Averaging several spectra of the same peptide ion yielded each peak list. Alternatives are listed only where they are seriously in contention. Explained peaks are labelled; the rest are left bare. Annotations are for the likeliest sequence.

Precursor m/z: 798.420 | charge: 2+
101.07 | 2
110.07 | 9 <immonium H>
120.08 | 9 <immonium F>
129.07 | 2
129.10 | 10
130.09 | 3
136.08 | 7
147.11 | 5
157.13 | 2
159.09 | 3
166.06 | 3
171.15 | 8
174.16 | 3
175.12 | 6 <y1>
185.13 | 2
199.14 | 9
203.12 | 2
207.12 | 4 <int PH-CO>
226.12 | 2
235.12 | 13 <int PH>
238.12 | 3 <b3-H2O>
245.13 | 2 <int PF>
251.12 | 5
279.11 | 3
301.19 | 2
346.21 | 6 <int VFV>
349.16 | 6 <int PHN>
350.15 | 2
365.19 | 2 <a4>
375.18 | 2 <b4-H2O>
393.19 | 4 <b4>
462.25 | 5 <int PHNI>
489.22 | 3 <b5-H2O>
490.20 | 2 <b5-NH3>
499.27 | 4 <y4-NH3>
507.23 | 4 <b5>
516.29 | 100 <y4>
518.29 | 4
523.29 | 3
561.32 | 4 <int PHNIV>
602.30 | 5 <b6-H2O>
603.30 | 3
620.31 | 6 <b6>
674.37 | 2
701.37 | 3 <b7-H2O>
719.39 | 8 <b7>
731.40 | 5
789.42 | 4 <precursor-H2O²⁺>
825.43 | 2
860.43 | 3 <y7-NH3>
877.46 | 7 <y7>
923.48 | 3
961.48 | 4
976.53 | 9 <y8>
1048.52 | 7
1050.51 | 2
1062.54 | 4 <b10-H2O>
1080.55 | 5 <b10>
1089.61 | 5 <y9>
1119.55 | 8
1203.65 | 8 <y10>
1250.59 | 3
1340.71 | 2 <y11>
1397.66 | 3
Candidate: GTPHNIVFVDPPFR - confident, 99%
Calculated mass: 1594.8256 Da
Intensity explained: 67%
Backbone bonds with an ion: 7 of 13
From protein: Ribosomal RNA small subunit methyltransferase D (rsmD, P0ADX9)
Position in protein: 118-131
Order not fixed by the main ion series: G1-P3, F8-D10, P11-F13

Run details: This one is from Escherichia coli. Fragmentation technique: HCD.